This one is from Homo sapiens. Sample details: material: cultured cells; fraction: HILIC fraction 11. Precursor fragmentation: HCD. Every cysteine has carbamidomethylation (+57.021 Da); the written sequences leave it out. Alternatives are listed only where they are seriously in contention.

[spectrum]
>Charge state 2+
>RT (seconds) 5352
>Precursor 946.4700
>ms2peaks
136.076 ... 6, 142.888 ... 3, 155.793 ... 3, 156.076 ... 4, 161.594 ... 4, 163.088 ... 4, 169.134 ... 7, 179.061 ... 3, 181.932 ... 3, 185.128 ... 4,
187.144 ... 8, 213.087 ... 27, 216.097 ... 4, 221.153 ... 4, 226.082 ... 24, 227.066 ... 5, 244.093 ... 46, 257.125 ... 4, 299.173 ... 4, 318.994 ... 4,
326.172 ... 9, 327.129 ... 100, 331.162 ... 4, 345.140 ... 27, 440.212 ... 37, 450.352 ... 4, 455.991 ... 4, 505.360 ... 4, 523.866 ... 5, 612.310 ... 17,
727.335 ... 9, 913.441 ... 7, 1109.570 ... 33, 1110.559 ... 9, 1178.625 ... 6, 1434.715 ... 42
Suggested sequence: NETIPDIPVSVDNLQTH, 99%
Modifications: none
Calculated monoisotopic mass: 1890.9323 Da
Error: -3.6 ppm
Explained intensity: 81%
Species: Homo sapiens
What each peak is:
y1+ 156.076
int PD 213.087
a2+ 216.097
b2-H2O+ 226.082
b2-NH3+ 227.066
b2+ 244.093
y2+ 257.125
int IPD 326.172
b3-H2O+ 327.129
b3+ 345.140
b4-H2O+ 440.212
y5+ 612.310
y6+ 727.335
y8+ 913.441
y10+ 1109.570
y13+ 1434.715